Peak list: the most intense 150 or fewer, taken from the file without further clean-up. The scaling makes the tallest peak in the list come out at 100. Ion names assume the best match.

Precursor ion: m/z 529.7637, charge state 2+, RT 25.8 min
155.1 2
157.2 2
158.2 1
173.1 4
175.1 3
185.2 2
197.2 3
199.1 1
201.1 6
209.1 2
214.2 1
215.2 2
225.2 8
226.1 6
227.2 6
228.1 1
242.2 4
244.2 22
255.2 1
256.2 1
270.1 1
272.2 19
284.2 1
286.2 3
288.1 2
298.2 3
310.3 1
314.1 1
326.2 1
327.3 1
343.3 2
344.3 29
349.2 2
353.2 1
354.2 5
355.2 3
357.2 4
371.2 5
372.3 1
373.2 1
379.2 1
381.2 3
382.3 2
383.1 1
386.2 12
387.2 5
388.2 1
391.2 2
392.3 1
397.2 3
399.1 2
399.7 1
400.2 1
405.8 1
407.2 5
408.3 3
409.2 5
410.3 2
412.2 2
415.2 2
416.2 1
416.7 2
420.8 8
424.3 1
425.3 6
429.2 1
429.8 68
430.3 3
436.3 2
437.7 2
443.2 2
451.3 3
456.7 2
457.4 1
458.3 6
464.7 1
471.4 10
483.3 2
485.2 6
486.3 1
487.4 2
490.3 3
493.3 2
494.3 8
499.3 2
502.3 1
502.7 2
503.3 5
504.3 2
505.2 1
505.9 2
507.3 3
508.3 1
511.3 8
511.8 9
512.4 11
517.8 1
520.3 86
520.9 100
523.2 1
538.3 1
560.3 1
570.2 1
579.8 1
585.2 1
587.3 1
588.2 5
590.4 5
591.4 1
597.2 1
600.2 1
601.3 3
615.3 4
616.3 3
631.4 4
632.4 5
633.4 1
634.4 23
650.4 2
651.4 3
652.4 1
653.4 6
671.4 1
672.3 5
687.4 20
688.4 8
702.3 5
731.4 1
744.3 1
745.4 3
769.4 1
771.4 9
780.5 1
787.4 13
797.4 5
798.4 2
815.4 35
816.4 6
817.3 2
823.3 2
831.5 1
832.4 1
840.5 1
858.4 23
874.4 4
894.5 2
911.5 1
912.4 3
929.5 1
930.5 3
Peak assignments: 244.2 is y_2, 357.2 is y_3, 471.4 is y_4, 634.4 is y_5, 771.4 is y_6, 386.2 is y_6^2+, 858.4 is y_7, 429.8 is y_7^2+, 201.1 is b_2, 425.3 is b_4, 588.2 is b_5, 702.3 is b_6, 815.4 is b_7, 912.4 is b_8, 407.2 is b_4-H2O, 797.4 is b_7-H2O, 173.1 is a_2, 397.2 is a_4, 787.4 is a_7, 520.9 is precursor-H2O^2+, 816.4 is b_7 iso1
Match: AESHYNLPK (firm, 99%)
Chemical formula: C47H71N13O15 | Precursor mass error: -6.1 ppm | Share of listed intensity explained: 44% | Bonds covered: 7 of 8 | Measured neutral mass: 1057.513 Da

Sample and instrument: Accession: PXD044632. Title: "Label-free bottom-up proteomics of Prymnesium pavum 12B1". Species: Prymnesium parvum. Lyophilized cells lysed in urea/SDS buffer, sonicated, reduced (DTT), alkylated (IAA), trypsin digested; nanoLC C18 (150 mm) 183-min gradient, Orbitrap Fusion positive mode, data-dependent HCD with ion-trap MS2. Experimental condition: strain: 12B1; material: lyophilized cell pellet; extract: tryptic peptides (urea/SDS lysate). Digestion of the proteins employed trypsin. Instrument: Orbitrap Fusion; fragmentation: CID. Fragment tolerance: 0.5 m/z.